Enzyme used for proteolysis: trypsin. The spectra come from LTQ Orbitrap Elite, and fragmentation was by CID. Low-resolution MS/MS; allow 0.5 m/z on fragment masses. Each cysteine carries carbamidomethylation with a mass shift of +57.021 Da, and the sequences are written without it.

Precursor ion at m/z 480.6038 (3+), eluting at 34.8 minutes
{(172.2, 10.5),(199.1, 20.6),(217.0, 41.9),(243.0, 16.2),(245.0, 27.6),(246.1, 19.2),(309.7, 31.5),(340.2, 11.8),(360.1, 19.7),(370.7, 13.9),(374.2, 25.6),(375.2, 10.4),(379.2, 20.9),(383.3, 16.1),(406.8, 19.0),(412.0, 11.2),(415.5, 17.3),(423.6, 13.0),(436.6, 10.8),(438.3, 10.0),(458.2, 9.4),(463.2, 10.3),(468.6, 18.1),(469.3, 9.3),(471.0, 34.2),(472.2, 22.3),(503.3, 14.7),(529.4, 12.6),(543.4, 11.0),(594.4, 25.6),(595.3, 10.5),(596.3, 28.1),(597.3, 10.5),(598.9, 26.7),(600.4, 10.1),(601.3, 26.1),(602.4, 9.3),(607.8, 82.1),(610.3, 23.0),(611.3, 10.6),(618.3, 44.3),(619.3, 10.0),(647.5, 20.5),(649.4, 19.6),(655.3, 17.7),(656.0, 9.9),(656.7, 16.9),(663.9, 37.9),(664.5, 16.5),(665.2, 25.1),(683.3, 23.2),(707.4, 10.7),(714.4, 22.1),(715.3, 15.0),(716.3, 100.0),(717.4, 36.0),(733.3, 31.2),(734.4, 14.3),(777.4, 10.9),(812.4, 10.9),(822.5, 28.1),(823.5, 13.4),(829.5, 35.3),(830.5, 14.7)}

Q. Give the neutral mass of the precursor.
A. It is 1438.790 Da, since (m/z − 1.00728) × 3 gives that value.

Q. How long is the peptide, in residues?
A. 12 amino acid residues.

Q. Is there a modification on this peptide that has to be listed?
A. Negative.

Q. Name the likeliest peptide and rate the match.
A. IIRPNLDDEARK
Posterior probability: 99%

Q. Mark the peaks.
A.
m/z 309.7: y5^2+
m/z 374.2: y3
m/z 383.3: b3
m/z 412.0: b7^2+
m/z 463.2: b4-17
m/z 469.3: b8^2+
m/z 503.3: y4
m/z 529.4: y9^2+
m/z 594.4: b5
m/z 595.3: b5 13C
m/z 601.3: y5-17
m/z 602.4: y5-17 13C
m/z 607.8: y10^2+
m/z 618.3: y5
m/z 619.3: y5 13C
m/z 647.5: b11^2+
m/z 663.9: y11^2+
m/z 707.4: b6
m/z 733.3: y6
m/z 734.4: y6 13C
m/z 822.5: b7
m/z 823.5: b7 13C

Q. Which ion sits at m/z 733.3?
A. m/z 733.3 is identified as y6, representing the last 6 residues (DDEARK), charge 1+.

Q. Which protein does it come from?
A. Small ribosomal subunit protein bS6 (rpsF, A0A7V9Z5B0), residues 10 to 21.